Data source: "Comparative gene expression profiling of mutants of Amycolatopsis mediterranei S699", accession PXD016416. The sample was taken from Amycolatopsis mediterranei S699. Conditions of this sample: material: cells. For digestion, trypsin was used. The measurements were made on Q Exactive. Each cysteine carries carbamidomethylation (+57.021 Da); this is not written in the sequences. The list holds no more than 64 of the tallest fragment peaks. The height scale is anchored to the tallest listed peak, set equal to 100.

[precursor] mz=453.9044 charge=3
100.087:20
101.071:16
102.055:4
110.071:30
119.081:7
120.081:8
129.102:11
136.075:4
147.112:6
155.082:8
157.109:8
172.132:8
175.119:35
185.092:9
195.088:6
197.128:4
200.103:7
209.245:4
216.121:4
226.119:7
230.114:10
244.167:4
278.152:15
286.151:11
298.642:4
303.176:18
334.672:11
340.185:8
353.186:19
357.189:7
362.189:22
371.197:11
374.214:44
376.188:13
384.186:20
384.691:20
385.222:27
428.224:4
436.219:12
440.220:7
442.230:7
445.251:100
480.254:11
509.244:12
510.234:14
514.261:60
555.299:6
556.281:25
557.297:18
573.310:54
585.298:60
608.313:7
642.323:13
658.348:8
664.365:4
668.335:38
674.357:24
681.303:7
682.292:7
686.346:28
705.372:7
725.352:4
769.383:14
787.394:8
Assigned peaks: 175.119 y1+ | 303.176 y2+ | 374.214 y3+ | 445.251 y4+ | 573.310 y5+ | 674.357 y6+ | 385.222 b3+ | 514.261 b4+ | 585.298 b5+ | 686.346 b6+ | 787.394 b7+ | 157.109 y1-H2O+ | 286.151 y2-NH3+ | 357.189 y3-NH3+ | 428.224 y4-NH3+ | 556.281 y5-NH3+ | 668.335 b6-H2O+ | 334.672 b6-H2O++ | 769.383 b7-H2O+ | 658.348 a6+ | 200.103 int(QA) | 230.114 int(TQ) | 101.071 immonium Q | 102.055 immonium E
Suggested sequence: RLDEATTQAAQR [almost certain]
Elemental formula: C54H94N20O21; Mass error: +0.8 ppm; Explained intensity: 60%; Backbone bonds with an ion: 9 of 11; Protein match: Cell division protein DivIVA (RAM_41685, A0A9R0P5S6); Taxon: Amycolatopsis mediterranei; Measured neutral mass: 1358.691 Da; Order taken from the database: R1-D3